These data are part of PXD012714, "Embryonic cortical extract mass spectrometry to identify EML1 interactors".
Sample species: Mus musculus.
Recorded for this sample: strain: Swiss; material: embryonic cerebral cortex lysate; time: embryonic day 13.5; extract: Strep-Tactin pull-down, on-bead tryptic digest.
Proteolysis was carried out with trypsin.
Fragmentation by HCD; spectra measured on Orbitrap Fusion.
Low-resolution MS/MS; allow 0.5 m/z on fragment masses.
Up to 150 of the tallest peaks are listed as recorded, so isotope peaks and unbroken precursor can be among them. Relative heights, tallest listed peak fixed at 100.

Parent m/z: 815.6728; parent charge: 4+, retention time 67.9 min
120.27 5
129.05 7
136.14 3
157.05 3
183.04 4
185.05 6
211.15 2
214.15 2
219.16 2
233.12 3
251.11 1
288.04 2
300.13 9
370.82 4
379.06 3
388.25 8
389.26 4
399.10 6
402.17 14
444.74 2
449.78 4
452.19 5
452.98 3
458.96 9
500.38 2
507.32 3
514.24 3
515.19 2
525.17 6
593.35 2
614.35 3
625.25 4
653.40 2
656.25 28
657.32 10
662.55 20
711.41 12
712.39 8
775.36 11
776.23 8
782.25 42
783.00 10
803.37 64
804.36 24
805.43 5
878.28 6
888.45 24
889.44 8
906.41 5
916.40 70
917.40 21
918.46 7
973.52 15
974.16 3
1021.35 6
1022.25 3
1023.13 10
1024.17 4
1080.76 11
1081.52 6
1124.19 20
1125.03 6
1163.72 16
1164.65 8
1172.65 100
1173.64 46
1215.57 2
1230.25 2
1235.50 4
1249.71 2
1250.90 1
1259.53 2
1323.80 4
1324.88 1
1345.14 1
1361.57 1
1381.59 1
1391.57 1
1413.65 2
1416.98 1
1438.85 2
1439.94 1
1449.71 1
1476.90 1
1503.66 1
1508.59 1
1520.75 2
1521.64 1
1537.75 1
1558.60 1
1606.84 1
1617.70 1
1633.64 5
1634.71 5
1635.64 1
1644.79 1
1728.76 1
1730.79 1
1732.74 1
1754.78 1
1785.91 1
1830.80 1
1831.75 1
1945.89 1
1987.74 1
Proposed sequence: GRPITMFIPSDVDNYDDIRTELPPEKLK [confident]
Modified residues: none | Chemical formula: C145H231N37O46S | Calculated monoisotopic mass: 3258.6595 Da | Share of listed intensity explained: 65% | Order taken from the database: G1-R2, P3-T5, D13-D16, I18-L22, P24-E25, K26-K28
Ions assigned: 129.05 [y1-H2O]; 136.14 [imm Y]; 214.15 [b2]; 388.25 [y3]; 402.17 [b7++]; 458.96 [b8++]; 525.17 [b5]; 614.35 [y5]; 656.25 [b6]; 657.32 [b6 13C]; 662.55 [y11++]; 711.41 [y6]; 775.36 [a7]; 782.25 [y20+++]; 803.37 [b7]; 804.36 [b7 13C]; 888.45 [a8]; 916.40 [b8 or y15++]; 973.52 [y16++]; 1023.13 [y17++]; 1080.76 [y18++]; 1124.19 [y19++]; 1163.72 [y20-H2O++]; 1172.65 [y20++]; 1215.57 [b11]; 1438.85 [y12]; 1439.94 [y12 13C]; 1945.89 [y16]